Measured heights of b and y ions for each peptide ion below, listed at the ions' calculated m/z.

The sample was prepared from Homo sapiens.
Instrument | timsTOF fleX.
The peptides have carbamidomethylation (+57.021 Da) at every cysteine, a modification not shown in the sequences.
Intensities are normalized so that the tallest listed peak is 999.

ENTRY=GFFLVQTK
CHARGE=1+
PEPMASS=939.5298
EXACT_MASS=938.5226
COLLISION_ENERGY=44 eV
352.166|375 b3
376.219|448 y3
465.250|999 b4
475.287|800 y4
564.318|235 b5
588.372|683 y5
692.377|492 b6
735.440|323 y6
793.424|529 b7

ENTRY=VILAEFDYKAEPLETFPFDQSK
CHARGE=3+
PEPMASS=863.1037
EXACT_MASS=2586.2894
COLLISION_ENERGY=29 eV
326.244|315 b3
362.203|368 y3
397.281|516 b4
477.230|363 y4
526.324|579 b5
549.759|239 y9++
575.811|167 b10++
624.299|62 y5
640.332|263 b11++
654.827|301 y11++
673.392|272 b6
688.858|311 b12++
719.348|191 y12++
721.352|999 y6
745.401|382 b13++
754.867|359 y13++
809.922|521 b14++
818.914|272 y14++
860.446|253 b15++
868.420|531 y7
900.446|425 y15++
933.980|229 b16++
951.482|167 b8
957.960|712 y16++
969.468|464 y8
1031.494|421 y17++
1056.040|411 b18++
1079.577|564 b9
1096.015|363 y18++
1098.510|143 y9
1131.534|645 y19++
1150.614|120 b10
1188.076|535 y20++
1279.657|421 b11
1308.647|263 y11
1437.690|110 y12
1508.727|53 y13

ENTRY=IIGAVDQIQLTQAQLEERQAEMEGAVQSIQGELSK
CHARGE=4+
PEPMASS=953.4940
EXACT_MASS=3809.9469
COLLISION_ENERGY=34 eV
431.237|236 y8++
454.302|473 b5
533.293|408 y5
580.320|859 y11++
661.352|666 y6
697.388|999 b7
774.436|612 y7
810.472|537 b8
861.468|140 y8
989.526|365 y9
1004.047|526 b18++
1103.595|344 b20++
1159.632|548 y11
1266.124|451 y23++
1326.669|537 b24++

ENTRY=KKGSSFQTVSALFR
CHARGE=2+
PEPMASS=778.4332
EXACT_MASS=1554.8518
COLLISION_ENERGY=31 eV
593.341|814 y5
635.351|799 b6
692.409|143 y6
763.410|999 b7
793.457|771 y7
1155.616|128 y10
1299.669|856 y12

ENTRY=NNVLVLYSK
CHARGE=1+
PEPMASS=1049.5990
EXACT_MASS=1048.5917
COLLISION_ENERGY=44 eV
328.162|518 b3
441.246|999 b4
609.361|335 y5
722.445|321 y6
903.493|306 b8

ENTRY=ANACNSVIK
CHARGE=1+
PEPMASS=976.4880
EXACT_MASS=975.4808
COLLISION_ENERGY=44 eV
560.340|519 y5
618.230|624 b6
717.298|739 b7
791.408|999 y7
830.383|471 b8

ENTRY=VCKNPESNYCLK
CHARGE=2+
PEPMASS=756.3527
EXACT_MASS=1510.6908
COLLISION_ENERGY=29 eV
260.197|803 y2
388.201|348 b3
420.228|771 y3
502.244|847 b4
583.291|402 y4
697.334|988 y5
728.340|619 b6
784.366|999 y6
815.372|228 b7
929.415|98 b8
1010.461|662 y8
1092.478|358 b9
1124.504|380 y9
1252.509|521 b10
1252.599|141 y10
1365.593|510 b11

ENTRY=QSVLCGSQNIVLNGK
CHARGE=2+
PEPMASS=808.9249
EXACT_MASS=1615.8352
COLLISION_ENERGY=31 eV
318.177|565 y3
428.250|443 b4
431.261|999 y4
530.330|698 y5
588.281|519 b5
643.414|443 y6
732.334|556 b7
757.457|424 y7
860.393|358 b8
1029.569|481 y10
1087.520|669 b10
1186.589|330 b11
1189.599|434 y11
1299.673|462 b12
1302.683|377 y12
1413.715|283 b13

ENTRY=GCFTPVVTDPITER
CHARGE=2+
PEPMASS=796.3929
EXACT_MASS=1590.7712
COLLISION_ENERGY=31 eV
218.059|108 b2
304.162|391 y2
365.128|274 b3
405.209|211 y3
466.175|999 b4
563.228|239 b5
615.346|306 y5
662.297|225 b6
730.373|391 y6
761.365|175 b7
831.421|198 y7
862.413|252 b8
930.489|315 y8
977.440|324 b9
1029.557|90 y9
1126.610|490 y10
1187.577|234 b11
1227.658|207 y11

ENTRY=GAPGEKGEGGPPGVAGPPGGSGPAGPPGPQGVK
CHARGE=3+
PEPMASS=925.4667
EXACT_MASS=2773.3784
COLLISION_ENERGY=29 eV
303.203|999 y3
531.291|932 y12++
595.794|781 b14++
631.828|949 y15++
659.823|747 b16++
726.342|772 b8
757.392|907 y18++
779.441|294 y8
792.910|579 y19++
885.924|907 b22++
996.518|168 y24++
1190.580|554 b14
1456.754|403 y17